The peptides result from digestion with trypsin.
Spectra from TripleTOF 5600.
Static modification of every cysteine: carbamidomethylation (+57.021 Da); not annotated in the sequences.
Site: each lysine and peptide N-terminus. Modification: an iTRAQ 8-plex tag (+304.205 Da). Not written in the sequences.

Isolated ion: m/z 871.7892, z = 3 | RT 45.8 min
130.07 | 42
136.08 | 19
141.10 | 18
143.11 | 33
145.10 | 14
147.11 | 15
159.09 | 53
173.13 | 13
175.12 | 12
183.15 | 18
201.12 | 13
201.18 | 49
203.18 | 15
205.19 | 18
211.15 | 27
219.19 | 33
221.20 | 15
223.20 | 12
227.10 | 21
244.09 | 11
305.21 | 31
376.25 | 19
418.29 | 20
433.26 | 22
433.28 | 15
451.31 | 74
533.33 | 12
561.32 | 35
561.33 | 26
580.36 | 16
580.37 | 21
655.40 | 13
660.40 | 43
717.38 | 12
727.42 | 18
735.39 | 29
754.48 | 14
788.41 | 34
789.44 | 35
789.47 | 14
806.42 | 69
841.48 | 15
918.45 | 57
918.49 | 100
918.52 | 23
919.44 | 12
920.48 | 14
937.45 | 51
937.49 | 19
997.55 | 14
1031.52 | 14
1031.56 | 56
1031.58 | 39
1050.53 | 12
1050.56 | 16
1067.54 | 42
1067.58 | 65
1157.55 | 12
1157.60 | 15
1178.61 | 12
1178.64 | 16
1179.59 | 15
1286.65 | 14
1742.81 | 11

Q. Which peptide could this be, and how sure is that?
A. GAQVEEIWSLEPENFEK, probability 0.99

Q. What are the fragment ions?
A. 918.49 b6, 451.31 y1, 1067.58 y6, 1031.56 b7, 159.09 W immonium, 660.40 b4, 789.44 b5, 561.33 b3, 433.26 b2, 727.42 y3, 580.36 y2, 841.48 y4, 1179.59 y7-17, 1286.65 b9-18, 1178.61 y7-18, 1050.53 y6-17, 533.33 a3

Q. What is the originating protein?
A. Ubiquitin carboxyl-terminal hydrolase (UCHL5, A0ABI7Y4R4), residues 41 to 57.